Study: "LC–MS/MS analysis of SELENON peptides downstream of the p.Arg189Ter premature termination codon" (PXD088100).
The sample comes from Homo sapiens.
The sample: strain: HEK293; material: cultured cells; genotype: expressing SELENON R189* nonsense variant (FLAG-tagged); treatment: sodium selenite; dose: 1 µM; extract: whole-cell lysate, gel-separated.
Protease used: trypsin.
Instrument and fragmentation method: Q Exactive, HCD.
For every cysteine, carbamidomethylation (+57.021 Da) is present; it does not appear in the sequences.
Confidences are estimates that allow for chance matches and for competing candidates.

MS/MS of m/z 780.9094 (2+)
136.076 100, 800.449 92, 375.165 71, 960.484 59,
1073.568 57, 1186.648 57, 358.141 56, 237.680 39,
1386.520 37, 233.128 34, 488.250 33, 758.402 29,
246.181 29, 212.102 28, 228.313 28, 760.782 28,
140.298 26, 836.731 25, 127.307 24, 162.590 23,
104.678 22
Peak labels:
y2 246.181
y8 800.449
y9 960.484
y10 1073.568
y11 1186.648
b2 212.102
b3 375.165
b4 488.250
b3-NH3 358.141
imm. Y 136.076
Possible peptides:
#1 NPYLICPATIGDVK 90%
Monoisotopic mass: 1559.8018 Da
Matched intensity: 65%
Cleavages seen: 6 of 13
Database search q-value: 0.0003
Source protein: Sex comb on midleg-like protein 2 (SCML2, Q9UQR0)
Position in protein: 185-198
Taxon: Homo sapiens
Neutral mass: 1559.804 Da